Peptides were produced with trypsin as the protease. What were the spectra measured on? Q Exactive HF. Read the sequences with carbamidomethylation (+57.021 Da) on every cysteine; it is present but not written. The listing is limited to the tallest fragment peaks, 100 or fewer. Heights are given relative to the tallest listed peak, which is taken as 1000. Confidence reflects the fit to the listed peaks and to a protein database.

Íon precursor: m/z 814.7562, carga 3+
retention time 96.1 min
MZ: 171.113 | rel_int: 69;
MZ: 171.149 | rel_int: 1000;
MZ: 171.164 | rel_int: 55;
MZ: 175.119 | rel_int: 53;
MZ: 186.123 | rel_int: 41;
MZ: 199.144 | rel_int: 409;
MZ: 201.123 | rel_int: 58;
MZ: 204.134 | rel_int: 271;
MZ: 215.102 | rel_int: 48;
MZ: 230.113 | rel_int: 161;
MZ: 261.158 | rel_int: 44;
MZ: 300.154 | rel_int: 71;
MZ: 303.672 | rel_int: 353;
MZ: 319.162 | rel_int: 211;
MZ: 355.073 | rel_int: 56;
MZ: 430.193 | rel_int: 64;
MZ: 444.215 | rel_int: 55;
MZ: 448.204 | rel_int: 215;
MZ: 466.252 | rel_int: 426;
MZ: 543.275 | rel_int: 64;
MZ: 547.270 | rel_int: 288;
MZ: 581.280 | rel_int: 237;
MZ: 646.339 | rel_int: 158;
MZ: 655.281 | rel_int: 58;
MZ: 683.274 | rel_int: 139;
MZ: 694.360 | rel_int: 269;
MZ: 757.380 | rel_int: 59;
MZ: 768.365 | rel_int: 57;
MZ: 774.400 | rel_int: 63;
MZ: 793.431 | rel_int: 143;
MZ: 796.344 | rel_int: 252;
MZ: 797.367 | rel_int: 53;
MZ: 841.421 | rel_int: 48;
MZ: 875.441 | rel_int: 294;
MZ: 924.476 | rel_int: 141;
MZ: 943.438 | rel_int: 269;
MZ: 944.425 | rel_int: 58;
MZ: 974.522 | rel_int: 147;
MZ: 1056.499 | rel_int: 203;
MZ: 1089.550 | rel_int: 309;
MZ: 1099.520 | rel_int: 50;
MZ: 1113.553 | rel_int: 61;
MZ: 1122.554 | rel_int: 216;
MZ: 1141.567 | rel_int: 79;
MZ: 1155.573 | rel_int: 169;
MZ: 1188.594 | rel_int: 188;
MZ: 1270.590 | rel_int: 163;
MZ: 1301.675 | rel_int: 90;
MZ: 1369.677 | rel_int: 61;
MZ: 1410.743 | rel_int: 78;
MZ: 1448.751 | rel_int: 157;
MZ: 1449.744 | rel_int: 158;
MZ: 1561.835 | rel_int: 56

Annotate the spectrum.
m/z 204.134: y2 +GK
m/z 319.162: y3 +N(+0.98)
m/z 448.204: y4 +E
m/z 547.270: y5 +V
m/z 646.339: y6 +V
m/z 774.400: y7 +Q
m/z 875.441: y8 +T
m/z 974.522: y9 +V
m/z 1089.550: y10 +D
m/z 1188.594: y11 +V
m/z 1301.675: y12 +L
m/z 1448.751: y13 +F
m/z 1561.835: y14 +L
m/z 1122.554: y21++
m/z 199.144: b2 +VV
m/z 1141.567: b11
m/z 186.123: y2-H2O
m/z 430.193: y4-H2O
m/z 757.380: y7-NH3
m/z 1113.553: y21-H2O++
m/z 171.149: a2
m/z 201.123: internal VT
m/z 215.102: internal VD
m/z 230.113: internal TQ
m/z 261.158: internal LF
m/z 1449.744: y13 13C

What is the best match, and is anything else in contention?
VVSGASENHLFLVDVTQVVEN(+0.98)GK [confident]

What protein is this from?
Serine hydroxymethyltransferase (glyA, Q8DU67), residues 309 to 331.

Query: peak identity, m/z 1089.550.
The peak at m/z 1089.550 belongs to y10, i.e. the last 10 residues (DVTQVVENGK), charge 1+.

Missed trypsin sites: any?
No.